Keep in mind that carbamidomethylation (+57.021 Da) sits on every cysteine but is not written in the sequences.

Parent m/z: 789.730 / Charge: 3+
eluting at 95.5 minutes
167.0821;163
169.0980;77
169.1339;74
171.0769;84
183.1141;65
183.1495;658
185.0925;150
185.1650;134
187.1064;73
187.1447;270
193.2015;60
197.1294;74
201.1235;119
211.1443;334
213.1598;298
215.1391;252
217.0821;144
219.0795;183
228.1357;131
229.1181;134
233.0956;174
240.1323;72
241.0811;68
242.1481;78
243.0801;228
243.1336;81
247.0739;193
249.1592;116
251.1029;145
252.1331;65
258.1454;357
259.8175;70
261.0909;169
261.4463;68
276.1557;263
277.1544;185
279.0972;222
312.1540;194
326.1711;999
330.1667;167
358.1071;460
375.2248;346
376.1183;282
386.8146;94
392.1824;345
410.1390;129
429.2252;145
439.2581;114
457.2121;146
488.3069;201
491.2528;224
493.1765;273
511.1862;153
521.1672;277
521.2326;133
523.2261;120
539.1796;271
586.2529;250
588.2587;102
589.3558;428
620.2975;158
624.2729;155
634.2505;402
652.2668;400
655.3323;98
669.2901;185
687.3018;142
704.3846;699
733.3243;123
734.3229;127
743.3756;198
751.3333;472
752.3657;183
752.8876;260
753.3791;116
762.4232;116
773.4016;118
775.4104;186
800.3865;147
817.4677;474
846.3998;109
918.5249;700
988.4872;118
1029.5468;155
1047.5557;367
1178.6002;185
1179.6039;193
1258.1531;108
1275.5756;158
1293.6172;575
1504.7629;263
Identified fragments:
276.1557	y(2) +EK
375.2248	y(3) +V
488.3069	y(4) +L
589.3558	y(5) +T
704.3846	y(6) +D
817.4677	y(7) +I
1047.5557	y(9) +ET
1178.6002	y(10) +M
1293.6172	y(11) +D
261.0909	b(2) +EM
376.1183	b(3) +D
539.1796	b(4) +Y
652.2668	b(5) +I
751.3333	b(6) +V
258.1454	y(2)-H2O
1029.5468	y(9)-H2O
743.3756	y(13)-H2O++
243.0801	b(2)-H2O
358.1071	b(3)-H2O
521.1672	b(4)-H2O
634.2505	b(5)-H2O
733.3243	b(6)-H2O
846.3998	b(7)-H2O
233.0956	a(2)
511.1862	a(4)
624.2729	a(5)
183.1495	int. LP-CO
185.1650	int. IV-CO
187.1447	int. TI-CO
197.1294	int. TI-H2O
201.1235	int. ID-CO
211.1443	int. LP
213.1598	int. IV
215.1391	int. TI
217.0821	int. DT
219.0795	int. MD-CO
229.1181	int. ID
247.0739	int. MD
249.1592	int. YI-CO
251.1029	int. DY-CO
277.1544	int. YI
279.0972	int. DY
312.1540	int. TID-H2O
326.1711	int. PID
330.1667	int. TID
392.1824	int. DYI
410.1390	int. MDY
439.2581	int. LPID
457.2121	int. PIDM
491.2528	int. DYIV
523.2261	int. MDYI
586.2529	int. PIDME
687.3018	int. PIDMET
1179.6039	y(10) M+1
Ranked matches:
- EMDYIVLPIDMETIDTLVEK, probability 0.99
Formula: C105H171N21O36S2
Explained intensity: 74%
Bond coverage: 14 of 19
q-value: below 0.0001
Precursor neutral mass: 2366.168 Da
Residues whose order the peaks leave open: E1-M2, L7-I9, E12-T13, E19-K20

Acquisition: Proteolytic enzyme: trypsin. Fragmentation | HCD.